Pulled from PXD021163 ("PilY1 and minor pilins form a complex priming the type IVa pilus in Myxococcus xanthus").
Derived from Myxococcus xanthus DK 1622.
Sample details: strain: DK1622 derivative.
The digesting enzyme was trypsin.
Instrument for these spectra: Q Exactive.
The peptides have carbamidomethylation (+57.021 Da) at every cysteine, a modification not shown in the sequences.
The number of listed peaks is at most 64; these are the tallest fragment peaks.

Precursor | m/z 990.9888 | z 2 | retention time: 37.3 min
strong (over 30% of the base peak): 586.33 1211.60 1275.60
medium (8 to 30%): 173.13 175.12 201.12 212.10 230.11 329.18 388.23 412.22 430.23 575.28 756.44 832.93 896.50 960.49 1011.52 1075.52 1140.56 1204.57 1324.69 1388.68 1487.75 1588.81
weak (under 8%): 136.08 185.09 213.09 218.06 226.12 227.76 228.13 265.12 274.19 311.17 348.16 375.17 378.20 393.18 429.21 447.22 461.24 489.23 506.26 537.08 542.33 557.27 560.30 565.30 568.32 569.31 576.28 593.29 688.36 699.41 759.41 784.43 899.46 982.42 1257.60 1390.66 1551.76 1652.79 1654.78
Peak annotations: {"175.12": "y1", "274.19": "y2", "388.23": "y3", "586.33": "y5", "699.41": "y6", "756.44": "y7", "960.49": "y9", "1075.52": "y10", "1204.57": "y11", "1275.60": "y12", "1388.68": "y13", "1551.76": "y14", "1652.79": "y15", "201.12": "b2", "329.18": "b3", "430.23": "b4", "593.29": "b5", "568.32": "y5-H2O", "569.31": "y5-NH3", "896.50": "y9-CH4SO", "1011.52": "y10-CH4SO", "1140.56": "y11-CH4SO", "1211.60": "y12-CH4SO", "1257.60": "y12-H2O", "1324.69": "y13-CH4SO", "1487.75": "y14-CH4SO", "1588.81": "y15-CH4SO", "311.17": "b3-H2O", "412.22": "b4-H2O", "575.28": "b5-H2O", "688.36": "b6-H2O", "759.41": "b7-H2O", "173.13": "a2", "565.30": "a5", "212.10": "internal-QT-H2O", "228.13": "internal-VQ", "230.11": "internal-QT", "265.12": "internal-TY", "375.17": "internal-GM(+15.99)GL", "378.20": "internal-TYL", "393.18": "internal-QTY", "506.26": "internal-QTYL", "136.08": "immonium Y"}
Matches: {"TVQTYLAEDGM(+15.99)GLPTNVR": "99%"}
Formula: C84H137N23O30S
Calculated mass: 1979.9622 Da
Intensity explained: 85%
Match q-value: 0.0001
Taxon: Myxococcus xanthus
Neutral mass: 1979.963 Da
Order taken from the database: T1-V2, G10-M11, P14-T15